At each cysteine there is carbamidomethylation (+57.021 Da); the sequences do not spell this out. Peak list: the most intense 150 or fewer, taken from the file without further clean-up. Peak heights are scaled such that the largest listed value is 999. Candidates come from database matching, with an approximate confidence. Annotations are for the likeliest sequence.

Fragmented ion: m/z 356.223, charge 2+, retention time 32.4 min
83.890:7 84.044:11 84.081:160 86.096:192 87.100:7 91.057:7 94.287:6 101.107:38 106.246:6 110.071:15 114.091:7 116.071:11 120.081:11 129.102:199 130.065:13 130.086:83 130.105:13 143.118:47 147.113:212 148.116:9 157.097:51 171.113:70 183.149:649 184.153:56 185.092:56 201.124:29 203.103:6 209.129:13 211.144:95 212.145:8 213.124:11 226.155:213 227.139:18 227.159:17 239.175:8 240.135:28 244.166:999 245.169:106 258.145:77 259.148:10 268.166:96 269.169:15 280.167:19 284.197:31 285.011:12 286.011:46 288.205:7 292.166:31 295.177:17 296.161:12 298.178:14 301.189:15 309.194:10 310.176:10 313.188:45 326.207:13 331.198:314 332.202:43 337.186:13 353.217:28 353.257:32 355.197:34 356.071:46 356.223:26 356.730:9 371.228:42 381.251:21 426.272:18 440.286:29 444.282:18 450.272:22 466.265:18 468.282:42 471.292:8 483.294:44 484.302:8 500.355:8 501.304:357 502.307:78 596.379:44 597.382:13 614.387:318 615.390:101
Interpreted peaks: 84.08 -> immonium K-17 | 86.10 -> immonium L/I | 87.10 -> immonium L/I+i | 101.11 -> immonium K | 129.10 -> y1-18 | 130.09 -> y1-17 | 130.11 -> y1-18+i | 143.12 -> int(LG-28) | 147.11 -> y1 | 148.12 -> y1+i | 171.11 -> int(LG) | 183.15 -> a2 | 184.15 -> a2+i | 201.12 -> int(IS) | 211.14 -> b2 | 226.16 -> y2-18 | 227.14 -> y2-17 | 227.16 -> y2-18+i | 240.14 -> int(SLG-18) | 244.17 -> y2 | 245.17 -> y2+i | 258.15 -> int(SLG) | 259.15 -> int(SLG)+i | 268.17 -> int(LGP) | 269.17 -> int(LGP)+i | 280.17 -> b3-18 | 298.18 -> b3 | 301.19 -> y3 | 355.20 -> int(SLGP) | 356.22 -> prec^2 | 371.23 -> int(ISLG) | 440.29 -> a5 | 450.27 -> b5-18 | 468.28 -> b5 | 483.29 -> y5-18 | 484.30 -> y5-18+i | 501.30 -> y5 | 502.31 -> y5+i | 596.38 -> y6-18 | 597.38 -> y6-18+i | 614.39 -> y6 | 615.39 -> y6+i
What it could be:
* PISLGPK: 0.60
* IPSLGPK: 0.10
The peaks leave doubt about the order of one residue pair.
Precursor neutral mass: 710.431 Da

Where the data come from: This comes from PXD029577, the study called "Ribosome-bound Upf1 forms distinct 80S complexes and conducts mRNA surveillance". Taxonomy: Saccharomyces cerevisiae. Recorded for this sample: method: Orbitrap Fusion Lumos, C-terminal FLAG tag dataset. The sample was digested using trypsin.